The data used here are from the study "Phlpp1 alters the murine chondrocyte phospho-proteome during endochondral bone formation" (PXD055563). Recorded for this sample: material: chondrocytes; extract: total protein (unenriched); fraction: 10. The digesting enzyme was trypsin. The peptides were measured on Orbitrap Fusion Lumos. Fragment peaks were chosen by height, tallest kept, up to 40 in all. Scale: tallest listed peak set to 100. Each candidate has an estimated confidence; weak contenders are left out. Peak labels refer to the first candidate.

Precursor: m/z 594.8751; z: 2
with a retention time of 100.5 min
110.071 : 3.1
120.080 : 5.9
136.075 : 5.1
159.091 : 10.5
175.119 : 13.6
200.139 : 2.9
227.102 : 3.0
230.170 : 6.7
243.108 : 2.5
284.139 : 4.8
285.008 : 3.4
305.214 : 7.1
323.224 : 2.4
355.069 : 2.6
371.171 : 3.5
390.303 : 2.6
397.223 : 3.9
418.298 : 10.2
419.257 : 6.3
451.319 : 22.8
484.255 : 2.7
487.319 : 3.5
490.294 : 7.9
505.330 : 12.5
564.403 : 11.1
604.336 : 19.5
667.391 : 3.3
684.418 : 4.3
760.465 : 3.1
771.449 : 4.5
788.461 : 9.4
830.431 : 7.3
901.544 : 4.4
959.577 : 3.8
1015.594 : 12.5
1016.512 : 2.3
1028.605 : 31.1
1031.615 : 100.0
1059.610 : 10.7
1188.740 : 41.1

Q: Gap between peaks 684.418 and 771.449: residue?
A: The residue matching the gap of 87.031 is serine (S), residue mass 87.032.

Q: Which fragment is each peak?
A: immonium W at 159.091, y1 at 175.119, tag ion at 305.214, a1 at 390.303, b1 at 418.298, b2-H2O at 487.319, b2 at 505.330, y5-NH3 at 667.391, y5 at 684.418, a4 at 760.465, y6 at 771.449, b4 at 788.461, b5 at 901.544, precursor at 1188.740

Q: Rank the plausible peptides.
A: (tmtpro)-ISPWLLR 98%

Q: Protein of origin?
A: DNA-directed RNA polymerase II subunit RPB1 (Polr2a, P08775), residues 1207 to 1213.